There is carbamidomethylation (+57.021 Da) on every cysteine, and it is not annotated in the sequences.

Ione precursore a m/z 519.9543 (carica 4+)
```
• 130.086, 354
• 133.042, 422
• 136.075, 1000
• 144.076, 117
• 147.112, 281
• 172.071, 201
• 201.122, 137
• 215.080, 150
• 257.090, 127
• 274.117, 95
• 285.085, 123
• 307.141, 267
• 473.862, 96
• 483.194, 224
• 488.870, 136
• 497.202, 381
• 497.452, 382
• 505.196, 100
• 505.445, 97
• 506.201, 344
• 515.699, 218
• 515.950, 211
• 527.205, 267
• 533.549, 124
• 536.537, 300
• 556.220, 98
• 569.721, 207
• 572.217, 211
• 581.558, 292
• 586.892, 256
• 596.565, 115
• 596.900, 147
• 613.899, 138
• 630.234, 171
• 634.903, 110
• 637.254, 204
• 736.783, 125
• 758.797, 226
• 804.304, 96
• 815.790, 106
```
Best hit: NGFCLNTRPGYECYCK plus a calcium ion in place of two protons (+37.947 Da), site not determined, 0.40
Observed mass: 2075.788 Da
Peak annotations: y1 = 147.112, y2 = 307.141, y4 = 630.234, y12+++ = 533.549, y13+++ = 586.892, b2 = 172.071, b13++ = 804.304, y1-NH3 = 130.086, a2 = 144.076, parent-NH3++++ = 515.699, imm C(cam) = 133.042, imm Y = 136.075, parent-NH3++++ isotope = 515.950

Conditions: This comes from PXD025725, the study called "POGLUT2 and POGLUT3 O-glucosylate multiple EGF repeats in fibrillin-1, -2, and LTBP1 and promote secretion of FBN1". The biological source of the sample is Homo sapiens. Sample details: strain: HEK293T; material: recombinant protein purified from conditioned medium; genotype: wild type; protein: LTBP1. Digestion was done with trypsin. Precursors were fragmented using HCD; instrument: Q Exactive.